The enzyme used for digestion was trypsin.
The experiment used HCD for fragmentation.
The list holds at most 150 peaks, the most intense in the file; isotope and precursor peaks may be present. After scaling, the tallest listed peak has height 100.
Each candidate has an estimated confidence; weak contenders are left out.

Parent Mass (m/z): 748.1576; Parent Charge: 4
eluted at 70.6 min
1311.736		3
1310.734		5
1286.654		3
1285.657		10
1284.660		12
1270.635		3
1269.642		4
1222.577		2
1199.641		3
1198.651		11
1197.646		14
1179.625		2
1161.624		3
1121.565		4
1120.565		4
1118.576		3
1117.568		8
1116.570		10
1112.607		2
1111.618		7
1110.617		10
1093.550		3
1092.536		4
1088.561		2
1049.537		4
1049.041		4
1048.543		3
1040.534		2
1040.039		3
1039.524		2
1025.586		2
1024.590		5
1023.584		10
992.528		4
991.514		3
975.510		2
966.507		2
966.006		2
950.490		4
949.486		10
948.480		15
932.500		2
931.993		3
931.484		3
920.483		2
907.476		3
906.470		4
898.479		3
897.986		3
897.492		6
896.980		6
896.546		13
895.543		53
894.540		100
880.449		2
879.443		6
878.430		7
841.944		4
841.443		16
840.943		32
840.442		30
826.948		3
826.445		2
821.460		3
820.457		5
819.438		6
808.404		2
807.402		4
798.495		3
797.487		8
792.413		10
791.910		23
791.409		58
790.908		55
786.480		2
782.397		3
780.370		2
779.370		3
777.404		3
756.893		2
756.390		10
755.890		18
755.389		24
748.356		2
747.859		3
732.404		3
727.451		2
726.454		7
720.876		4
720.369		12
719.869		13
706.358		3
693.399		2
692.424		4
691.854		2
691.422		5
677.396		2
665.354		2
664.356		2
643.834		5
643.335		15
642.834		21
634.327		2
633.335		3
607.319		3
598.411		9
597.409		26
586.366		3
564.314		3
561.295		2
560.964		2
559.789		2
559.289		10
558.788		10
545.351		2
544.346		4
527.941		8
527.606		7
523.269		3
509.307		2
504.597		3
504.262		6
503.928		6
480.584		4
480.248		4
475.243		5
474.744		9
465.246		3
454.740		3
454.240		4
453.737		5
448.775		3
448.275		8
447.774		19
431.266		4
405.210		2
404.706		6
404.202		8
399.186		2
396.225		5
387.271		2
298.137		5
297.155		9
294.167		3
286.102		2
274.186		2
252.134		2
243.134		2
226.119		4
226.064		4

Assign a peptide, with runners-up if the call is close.
RHHQFLEPAPAPGAAVLSSEPAEPLLVR
Assignment confidence: 99%
Close rivals: nothing close

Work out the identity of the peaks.
internal APG = 226.119 | internal LE = 243.134 | y2 = 274.186 | b2 = 294.167 | internal APGA = 297.155 | y3 = 387.271 | internal PGAAV = 396.225 | y8^2 = 447.774 | y8^2 M+1 = 448.275 | y8^2 M+2 = 448.775 | internal PAPGAA = 465.246 | b7^2 = 474.744 | b7^2 M+1 = 475.243 | b13^3 = 480.248 | b13^3 M+1 = 480.584 | b14^3 = 503.928 | b14^3 M+1 = 504.262 | b14^3 M+2 = 504.597 | internal PGAAVL = 509.307 | b8^2 = 523.269 | b15^3 = 527.606 | b15^3 M+1 = 527.941 | b9^2 = 558.788 | b4 = 559.289 | y5 = 597.409 | y5 M+1 = 598.411 | b10^2 = 607.319 | b11-NH3^2 = 634.327 | b11^2 = 642.834 | b11^2 M+1 = 643.335 | b11^2 M+2 = 643.834 | b5 = 706.358 | b13^2 = 719.869 | b13^2 M+1 = 720.369 | b13^2 M+2 = 720.876 | y6 = 726.454 | y6 M+1 = 727.451 | y14-NH3^2 = 732.404 | b14^2 = 755.389 | b14^2 M+1 = 755.890 | b14^2 M+2 = 756.390 | b14^2 M+3 = 756.893 | b15-NH3^2 = 782.397 | b15^2 = 790.908 | b15^2 M+1 = 791.409 | b15^2 M+2 = 791.910 | b15^2 M+3 = 792.413 | y7 = 797.487 | y7 M+1 = 798.495 | b6 = 819.438 | b16^2 = 840.442 | b16^2 M+1 = 840.943 | b16^2 M+2 = 841.443 | b16^2 M+3 = 841.944 | y8 = 894.540 | y8 M+1 = 895.543 | y8 M+2 = 896.546 | b17^2 = 896.980 | a7 = 920.483 | b7 = 948.480 | b7 M+1 = 949.486 | b7 M+2 = 950.490 | b19-NH3^2 = 975.510 | y9 = 1023.584 | y9 M+1 = 1024.590 | y9 M+2 = 1025.586 | b20-H2O^2 = 1039.524 | b20^2 = 1048.543 | b20^2 M+1 = 1049.041 | b20^2 M+2 = 1049.537 | b21-NH3^2 = 1088.561 | y10 = 1110.617 | y10 M+1 = 1111.618 | b9 = 1116.570 | b9 M+1 = 1117.568 | b9 M+2 = 1118.576 | y11-H2O = 1179.625 | y11 = 1197.646 | y11 M+1 = 1198.651 | b11 = 1284.660 | b11 M+1 = 1285.657 | b11 M+2 = 1286.654 | y12 = 1310.734 | y12 M+1 = 1311.736

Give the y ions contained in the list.
y2, y3, y5, y6, y7, y8, y9, y10, y11 and y12.

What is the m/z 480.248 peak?
The ion observed at m/z 480.248 is b13^3. It represents the first 13 residues (RHHQFLEPAPAPG), charge 3+.

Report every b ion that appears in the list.
b2, b4, b5, b6, b7, b8, b9, b10, b11, b13, b14, b15, b16, b17 and b20.

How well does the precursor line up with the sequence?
+2.6 ppm, based on a calculated m/z of 748.1556.